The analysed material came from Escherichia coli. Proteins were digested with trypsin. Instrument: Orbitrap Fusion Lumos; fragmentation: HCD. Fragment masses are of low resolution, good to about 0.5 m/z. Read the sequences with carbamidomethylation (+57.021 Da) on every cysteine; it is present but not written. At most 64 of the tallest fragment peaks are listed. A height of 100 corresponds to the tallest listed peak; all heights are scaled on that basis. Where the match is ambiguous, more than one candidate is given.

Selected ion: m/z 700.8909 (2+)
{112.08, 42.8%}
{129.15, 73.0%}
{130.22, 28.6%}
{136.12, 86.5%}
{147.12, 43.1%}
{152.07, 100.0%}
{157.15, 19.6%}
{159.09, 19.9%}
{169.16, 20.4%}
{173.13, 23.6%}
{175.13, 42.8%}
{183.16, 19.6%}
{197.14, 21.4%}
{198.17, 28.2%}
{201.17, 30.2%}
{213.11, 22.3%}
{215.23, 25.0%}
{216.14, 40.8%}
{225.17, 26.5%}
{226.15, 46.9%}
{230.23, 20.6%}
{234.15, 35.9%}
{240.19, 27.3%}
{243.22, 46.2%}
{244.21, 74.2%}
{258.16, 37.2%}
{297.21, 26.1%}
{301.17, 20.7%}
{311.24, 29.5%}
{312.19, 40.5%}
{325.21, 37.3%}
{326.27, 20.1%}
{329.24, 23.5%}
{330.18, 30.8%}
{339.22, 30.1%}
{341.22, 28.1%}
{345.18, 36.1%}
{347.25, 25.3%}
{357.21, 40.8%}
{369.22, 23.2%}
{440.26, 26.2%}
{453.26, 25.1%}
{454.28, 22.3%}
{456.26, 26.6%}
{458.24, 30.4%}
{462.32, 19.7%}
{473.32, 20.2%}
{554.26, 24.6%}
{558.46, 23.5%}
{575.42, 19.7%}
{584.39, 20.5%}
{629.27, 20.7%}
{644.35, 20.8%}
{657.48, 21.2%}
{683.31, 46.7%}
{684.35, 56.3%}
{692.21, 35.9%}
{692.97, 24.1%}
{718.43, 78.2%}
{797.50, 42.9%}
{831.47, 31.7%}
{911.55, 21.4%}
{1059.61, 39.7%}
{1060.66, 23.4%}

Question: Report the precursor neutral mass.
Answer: 1399.767 Da, which is the difference m/z − 1.00728 multiplied by 2.

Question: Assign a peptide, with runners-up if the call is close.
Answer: QNVELNKLDLSK
Reliability: 99%
Lower-ranked matches: none

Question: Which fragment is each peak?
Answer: 129.15 y1-H2O, 226.15 b2-NH3, 243.22 b2, 147.12 y1, 1059.61 y9, 325.21 b3-NH3, 692.21 precursor-H2O 2+, 234.15 y2, 225.17 b2-H2O, 347.25 y3, 453.26 b4-H2O, 215.23 a2, 329.24 y3-H2O, 1060.66 y9 13C, 584.39 b5, 462.32 y4, 575.42 y5

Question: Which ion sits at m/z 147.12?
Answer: The m/z 147.12 peak is y1, meaning the last residue (K), charge 1+.

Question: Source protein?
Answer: Ribosomal RNA large subunit methyltransferase I (rlmI, Q8XD85), residues 261 to 272.